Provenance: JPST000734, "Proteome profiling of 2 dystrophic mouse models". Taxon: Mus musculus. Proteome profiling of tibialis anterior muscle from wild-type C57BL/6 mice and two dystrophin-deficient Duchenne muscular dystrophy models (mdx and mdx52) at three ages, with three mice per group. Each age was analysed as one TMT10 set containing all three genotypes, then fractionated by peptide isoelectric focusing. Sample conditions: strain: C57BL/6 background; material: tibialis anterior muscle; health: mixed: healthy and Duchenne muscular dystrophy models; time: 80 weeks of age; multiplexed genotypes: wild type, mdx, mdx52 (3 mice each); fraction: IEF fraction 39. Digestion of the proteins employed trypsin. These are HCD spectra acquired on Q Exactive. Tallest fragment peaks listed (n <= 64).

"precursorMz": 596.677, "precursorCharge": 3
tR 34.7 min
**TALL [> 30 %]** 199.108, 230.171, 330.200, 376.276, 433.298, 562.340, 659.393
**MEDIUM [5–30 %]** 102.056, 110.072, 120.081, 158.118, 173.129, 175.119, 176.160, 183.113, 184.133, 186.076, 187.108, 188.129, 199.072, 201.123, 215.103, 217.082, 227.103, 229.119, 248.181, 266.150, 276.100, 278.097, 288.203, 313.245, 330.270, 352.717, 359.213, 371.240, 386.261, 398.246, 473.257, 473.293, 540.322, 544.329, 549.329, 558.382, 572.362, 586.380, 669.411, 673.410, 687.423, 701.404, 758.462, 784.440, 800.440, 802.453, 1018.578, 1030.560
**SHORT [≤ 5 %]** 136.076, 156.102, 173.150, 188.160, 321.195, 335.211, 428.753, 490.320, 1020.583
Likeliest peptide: ESLK(tmt)DVEVPEGK(tmt) - very high, 99%
PTMs: a TMT 6/10/11-plex tag on K4 and a TMT 6/10/11-plex tag on K12 | Molecular formula: C73[13C]8H136N16[15N]2O26 | Theoretical neutral mass: 1787.0082 Da | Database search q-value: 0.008 | Protein: Obscurin (Obscn, A2AAJ9) | Location: 3621-3632 | Protein's organism: Mus musculus | Measured neutral mass: 1787.009 Da | Order not fixed by the main ion series: E1-S2, L3-K4, V6-E7
Ion assignments:
102.056	a1
173.129	internal SL-CO
183.113	internal SL-H2O
187.108	internal DV-CO
199.072	b2-H2O
199.108	internal PE-CO
201.123	internal SL
215.103	internal DV
217.082	b2
227.103	internal PE
229.119	internal VE
230.171	cleaved tag
321.195	y4-H2O++
330.200	y4++
335.211	b4-H2O++
376.276	y1
433.298	y2
473.293	internal K(tmt)D
544.329	y3-H2O
558.382	internal SLK(tmt)
562.340	y3
572.362	internal K(tmt)DV
586.380	internal LK(tmt)D
659.393	y4
669.411	b4-H2O
673.410	internal SLK(tmt)D
687.423	b4
701.404	internal K(tmt)DVE
758.462	y5
784.440	b5-H2O
802.453	b5
1030.560	b7